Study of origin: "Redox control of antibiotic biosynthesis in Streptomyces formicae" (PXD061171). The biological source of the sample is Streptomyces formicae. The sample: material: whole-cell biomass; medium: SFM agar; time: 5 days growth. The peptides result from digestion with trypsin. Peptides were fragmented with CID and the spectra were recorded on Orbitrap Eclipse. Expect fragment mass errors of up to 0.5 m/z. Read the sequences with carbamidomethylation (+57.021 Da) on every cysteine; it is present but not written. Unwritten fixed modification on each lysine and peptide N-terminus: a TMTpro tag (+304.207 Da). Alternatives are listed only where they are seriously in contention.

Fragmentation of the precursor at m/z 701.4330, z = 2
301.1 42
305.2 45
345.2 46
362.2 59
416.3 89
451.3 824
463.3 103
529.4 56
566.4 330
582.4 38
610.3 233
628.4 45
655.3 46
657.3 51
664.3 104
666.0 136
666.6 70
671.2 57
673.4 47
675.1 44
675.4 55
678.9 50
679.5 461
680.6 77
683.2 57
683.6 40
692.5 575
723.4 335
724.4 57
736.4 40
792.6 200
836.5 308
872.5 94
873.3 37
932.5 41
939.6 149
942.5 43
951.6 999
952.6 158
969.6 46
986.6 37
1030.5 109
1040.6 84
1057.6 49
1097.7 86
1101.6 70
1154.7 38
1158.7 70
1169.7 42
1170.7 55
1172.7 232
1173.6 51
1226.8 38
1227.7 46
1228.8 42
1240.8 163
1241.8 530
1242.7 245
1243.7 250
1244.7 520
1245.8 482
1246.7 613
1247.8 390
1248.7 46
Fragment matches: 451.3 -> y1 +K | 566.4 -> y2 +D | 679.5 -> y3 +I | 792.6 -> y4 +I | 939.6 -> y5 +F | 1040.6 -> y6 +T | 362.2 -> b1 +G | 463.3 -> b2 +T | 610.3 -> b3 +F | 723.4 -> b4 +I | 836.5 -> b5 +I | 951.6 -> b6 +D | 582.4 -> a3 | 692.5 -> parent-H2O 2+ | 680.6 -> y3 isotope | 724.4 -> b4 isotope | 952.6 -> b6 isotope
Peptide: GTFIIDK, probability 99%
Modifications: only the fixed ones
Chemical formula: C53[13C]14H110N10[15N]4O17
Theoretical neutral mass: 1400.8524 Da
Intensity explained: 47%
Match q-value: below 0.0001
Measured neutral mass: 1400.851 Da